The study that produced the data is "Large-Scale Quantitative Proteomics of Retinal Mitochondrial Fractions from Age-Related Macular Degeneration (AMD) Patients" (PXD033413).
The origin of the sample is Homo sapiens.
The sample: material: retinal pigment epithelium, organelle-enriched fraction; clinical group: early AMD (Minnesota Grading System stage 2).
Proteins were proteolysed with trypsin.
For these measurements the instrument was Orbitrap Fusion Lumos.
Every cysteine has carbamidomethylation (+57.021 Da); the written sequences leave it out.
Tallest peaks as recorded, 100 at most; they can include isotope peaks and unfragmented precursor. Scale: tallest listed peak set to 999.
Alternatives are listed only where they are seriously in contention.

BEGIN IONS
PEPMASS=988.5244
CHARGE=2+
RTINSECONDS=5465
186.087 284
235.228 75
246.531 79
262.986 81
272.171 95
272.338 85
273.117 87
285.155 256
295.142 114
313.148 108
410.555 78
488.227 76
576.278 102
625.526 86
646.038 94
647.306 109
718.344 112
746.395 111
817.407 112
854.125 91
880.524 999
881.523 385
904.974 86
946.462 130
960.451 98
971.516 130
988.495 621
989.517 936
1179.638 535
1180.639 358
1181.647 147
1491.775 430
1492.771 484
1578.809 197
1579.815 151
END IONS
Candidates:
1. GQVLSPSQPSDPGVLELPR - fairly confident
Modified residues: none
Chemical formula: C86H142N24O29
Monoisotopic mass: 1975.0375 Da
Intensity explained: 59%
Cleavages seen: 7 of 18
Taxon: Homo sapiens
Precursor neutral mass: 1975.034 Da
Order taken from the database: G1-Q2, P6-Q8, P9-D11, P12-L17, P18-R19
Fragment matches:
- b2+, 186.087
- y2+, 272.171
- b3+, 285.155
- int. PSQ-H2O, 295.142
- int. PSQ, 313.148
- y14++, 746.395
- y8+, 880.524
- y8+ iso1, 881.523
- y11+, 1179.638
- y11+ iso1, 1180.639
- y11+ iso2, 1181.647
- y14+, 1491.775
- y14+ iso1, 1492.771
- y15+, 1578.809
- y15+ iso1, 1579.815